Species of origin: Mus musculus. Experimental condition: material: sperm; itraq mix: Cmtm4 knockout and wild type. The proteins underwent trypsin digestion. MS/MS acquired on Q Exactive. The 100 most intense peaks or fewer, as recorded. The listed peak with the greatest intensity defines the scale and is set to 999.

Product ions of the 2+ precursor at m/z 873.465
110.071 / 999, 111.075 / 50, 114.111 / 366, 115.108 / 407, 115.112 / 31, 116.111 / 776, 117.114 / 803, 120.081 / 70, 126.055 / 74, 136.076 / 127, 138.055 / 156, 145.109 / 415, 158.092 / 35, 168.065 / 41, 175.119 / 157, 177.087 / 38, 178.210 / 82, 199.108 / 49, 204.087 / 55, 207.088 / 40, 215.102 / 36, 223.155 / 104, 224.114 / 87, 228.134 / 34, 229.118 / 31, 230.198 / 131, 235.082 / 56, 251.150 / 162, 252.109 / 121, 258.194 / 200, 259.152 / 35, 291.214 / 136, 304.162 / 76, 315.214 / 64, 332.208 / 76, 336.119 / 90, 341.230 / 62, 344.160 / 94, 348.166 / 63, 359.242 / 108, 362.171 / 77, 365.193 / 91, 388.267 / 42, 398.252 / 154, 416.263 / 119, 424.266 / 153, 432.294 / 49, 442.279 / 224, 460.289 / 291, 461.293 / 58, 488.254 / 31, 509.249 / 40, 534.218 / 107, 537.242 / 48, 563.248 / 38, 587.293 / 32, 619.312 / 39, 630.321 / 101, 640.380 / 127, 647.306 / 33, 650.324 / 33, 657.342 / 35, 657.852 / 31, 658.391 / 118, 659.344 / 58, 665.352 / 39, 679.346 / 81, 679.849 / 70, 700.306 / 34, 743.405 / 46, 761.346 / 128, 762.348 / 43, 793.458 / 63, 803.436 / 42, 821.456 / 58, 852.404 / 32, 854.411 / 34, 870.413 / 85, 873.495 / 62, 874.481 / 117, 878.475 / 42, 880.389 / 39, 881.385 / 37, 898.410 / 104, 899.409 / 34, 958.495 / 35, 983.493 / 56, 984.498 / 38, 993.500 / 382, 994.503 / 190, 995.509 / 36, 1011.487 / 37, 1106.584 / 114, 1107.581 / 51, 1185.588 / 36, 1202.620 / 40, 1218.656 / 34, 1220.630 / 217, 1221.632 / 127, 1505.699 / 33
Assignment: (itraq4)-LTTPTYGDLNHLVSA (prob. 99%)
PTMs: an iTRAQ 4-plex tag on the N-terminus
Matched intensity: 71%
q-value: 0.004
Order taken from the database: P4-T5, L12-V13, S14-A15
Annotated peaks:
ion	m/z
Imm-H	110.071
Imm-H M+1	111.075
tag reporter	114.111
tag reporter	115.108
tag reporter	115.112
tag reporter	116.111
tag reporter	117.114
Imm-Y	136.076
cleaved tag	145.109
y2+	177.087
int. TP	199.108
int. HL-CO	223.155
int. NH-CO	224.114
int. LN	228.134
int. DL	229.118
a1+	230.198
int. HL	251.150
int. NH	252.109
b1+	258.194
int. YGD	336.119
b2-H2O+	341.230
int. PTY-H2O	344.160
b2+	359.242
int. PTY	362.171
int. LNH	365.193
a3+	432.294
b3-H2O+	442.279
b3+	460.289
b3+ M+1	461.293
int. PTYGD	534.218
b5-H2O+	640.380
int. PTYGDL	647.306
b5+	658.391
b11++	679.346
b11++ M+1	679.849
a6+	793.458
b6-H2O+	803.436
b6+	821.456
b7+	878.475
b8+	993.500
b8+ M+1	994.503
b8+ M+2	995.509
b9+	1106.584
b9+ M+1	1107.581
b10-H2O+	1202.620
b10+	1220.630
b10+ M+1	1221.632